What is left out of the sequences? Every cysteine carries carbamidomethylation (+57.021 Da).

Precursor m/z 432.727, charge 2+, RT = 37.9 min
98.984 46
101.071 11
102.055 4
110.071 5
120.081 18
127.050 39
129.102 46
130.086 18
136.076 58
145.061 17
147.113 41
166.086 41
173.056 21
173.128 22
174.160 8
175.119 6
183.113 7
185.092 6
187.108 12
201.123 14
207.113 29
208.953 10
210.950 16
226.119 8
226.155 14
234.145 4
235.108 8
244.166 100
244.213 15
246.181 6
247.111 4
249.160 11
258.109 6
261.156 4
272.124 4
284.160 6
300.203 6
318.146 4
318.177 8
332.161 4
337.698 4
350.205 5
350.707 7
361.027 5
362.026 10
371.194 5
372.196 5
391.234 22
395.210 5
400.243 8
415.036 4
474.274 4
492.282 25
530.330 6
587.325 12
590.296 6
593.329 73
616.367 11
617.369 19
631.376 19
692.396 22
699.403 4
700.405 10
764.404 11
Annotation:
y1 147.113
y2 244.166
y3 391.234
y4 492.282
y5 593.329
y6 692.396
b2 173.056
b3 272.124
y1-H2O 129.102
y1-NH3 130.086
y2-H2O 226.155
y4-H2O 474.274
y6-H2O++ 337.698
y7-H2O++ 395.210
a2 145.061
immonium F 120.081
What it could be:
1. GDVTTFPK, probability 99%
Mods: none; Chemical formula: C39H61N9O13; Matched intensity: 43%; Cleavages seen: 6 of 7; Protein: WH2 domain-containing protein (EHI_016130, C4MAN6); Order taken from the database: G1-D2

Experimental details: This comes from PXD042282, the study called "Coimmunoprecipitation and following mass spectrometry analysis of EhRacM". The sample derives from Entamoeba histolytica HM-1:IMSS. Sample details: strain: HM-1:IMSS; material: trophozoites; genotype: HA-EhRacM overexpression; treatment: DSP crosslinking; medium: BIS medium; extract: anti-HA co-immunoprecipitation eluate. Protein cleavage by trypsin. Source instrument: Orbitrap Fusion Lumos.